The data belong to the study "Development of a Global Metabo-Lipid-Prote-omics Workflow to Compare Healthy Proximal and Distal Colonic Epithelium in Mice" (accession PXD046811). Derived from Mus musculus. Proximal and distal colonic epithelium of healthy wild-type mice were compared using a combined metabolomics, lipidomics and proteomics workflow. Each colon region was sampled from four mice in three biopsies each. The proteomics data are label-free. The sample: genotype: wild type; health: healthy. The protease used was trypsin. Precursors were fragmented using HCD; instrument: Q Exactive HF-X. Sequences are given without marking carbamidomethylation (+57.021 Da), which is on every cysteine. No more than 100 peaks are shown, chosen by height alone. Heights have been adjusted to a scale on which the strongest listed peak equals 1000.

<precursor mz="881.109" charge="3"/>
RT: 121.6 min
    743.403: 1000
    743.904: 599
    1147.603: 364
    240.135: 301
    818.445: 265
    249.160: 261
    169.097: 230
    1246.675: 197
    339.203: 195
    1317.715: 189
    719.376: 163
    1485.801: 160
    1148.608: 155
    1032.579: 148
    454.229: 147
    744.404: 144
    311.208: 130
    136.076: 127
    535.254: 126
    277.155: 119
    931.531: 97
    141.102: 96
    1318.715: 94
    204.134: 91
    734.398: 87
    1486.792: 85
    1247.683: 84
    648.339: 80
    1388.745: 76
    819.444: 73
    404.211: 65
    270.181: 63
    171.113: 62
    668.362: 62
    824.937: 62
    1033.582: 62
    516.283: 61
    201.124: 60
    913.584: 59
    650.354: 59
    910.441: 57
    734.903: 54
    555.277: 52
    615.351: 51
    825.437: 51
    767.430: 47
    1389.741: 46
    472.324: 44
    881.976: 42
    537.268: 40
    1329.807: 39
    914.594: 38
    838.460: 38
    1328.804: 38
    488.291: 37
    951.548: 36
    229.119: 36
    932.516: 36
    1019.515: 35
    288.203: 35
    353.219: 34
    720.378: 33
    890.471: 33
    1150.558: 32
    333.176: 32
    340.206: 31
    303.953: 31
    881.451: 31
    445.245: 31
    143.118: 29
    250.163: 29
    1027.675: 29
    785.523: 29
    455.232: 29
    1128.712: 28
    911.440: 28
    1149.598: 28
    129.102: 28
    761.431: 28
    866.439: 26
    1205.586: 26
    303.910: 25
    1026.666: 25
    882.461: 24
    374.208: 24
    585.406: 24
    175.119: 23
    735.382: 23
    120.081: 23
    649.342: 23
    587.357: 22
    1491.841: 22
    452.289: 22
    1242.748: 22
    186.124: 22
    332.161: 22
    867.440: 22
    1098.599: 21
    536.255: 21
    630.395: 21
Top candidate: ADAGRGN[Deamidated]GPLPLGGSGLMEEMSALLAR
Confidence: leaning, 80%
Precursor neutral mass: 2640.305 Da
Fragment ions: y1 (175.119), y4 (472.324), y6 (630.395), y7 (761.431), y17^2 (866.439), y8 (890.471), b10 (910.441), b10 13C (911.440), y9 (1019.515), y10 (1150.558)